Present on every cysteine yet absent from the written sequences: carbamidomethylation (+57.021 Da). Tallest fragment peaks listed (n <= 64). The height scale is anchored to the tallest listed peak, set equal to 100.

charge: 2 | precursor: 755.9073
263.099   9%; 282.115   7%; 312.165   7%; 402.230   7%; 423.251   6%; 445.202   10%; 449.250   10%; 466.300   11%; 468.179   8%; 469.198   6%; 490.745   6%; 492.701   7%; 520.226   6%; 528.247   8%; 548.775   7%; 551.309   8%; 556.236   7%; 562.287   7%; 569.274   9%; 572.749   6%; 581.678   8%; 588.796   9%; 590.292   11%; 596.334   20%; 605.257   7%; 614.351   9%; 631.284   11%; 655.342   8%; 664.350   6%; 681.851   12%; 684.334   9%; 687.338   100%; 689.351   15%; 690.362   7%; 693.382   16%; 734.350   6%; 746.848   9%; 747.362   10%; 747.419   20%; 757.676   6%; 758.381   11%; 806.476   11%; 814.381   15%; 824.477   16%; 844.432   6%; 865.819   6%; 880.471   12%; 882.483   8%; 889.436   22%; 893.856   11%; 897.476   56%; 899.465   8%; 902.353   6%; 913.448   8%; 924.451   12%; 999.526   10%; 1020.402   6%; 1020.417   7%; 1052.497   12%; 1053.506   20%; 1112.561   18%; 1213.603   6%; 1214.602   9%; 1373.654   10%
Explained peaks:
590.292	y5
596.334	b6-H2O
614.351	b6
655.342	y12-NH3^2
681.851	b13-NH3^2
687.338	y6
690.362	b13^2
693.382	b7-H2O
806.476	b8-H2O
824.477	b8
897.476	y8
1112.561	y10
1213.603	y11
Suggested sequence: IALTNTPIPGTYHL - 90%
PTMs: none
Chemical formula: C70H111N17O20
Precursor mass error: -12.6 ppm
Explained intensity: 38%
Bond coverage: 6 of 13
Measured neutral mass: 1509.800 Da
Cleavage: one end was not made by the enzyme
Order not shown by the fragments: I1-L3, N5-T6, P7-I8, G10-H13

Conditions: Cleaved with trypsin. The instrument used was timsTOF Pro.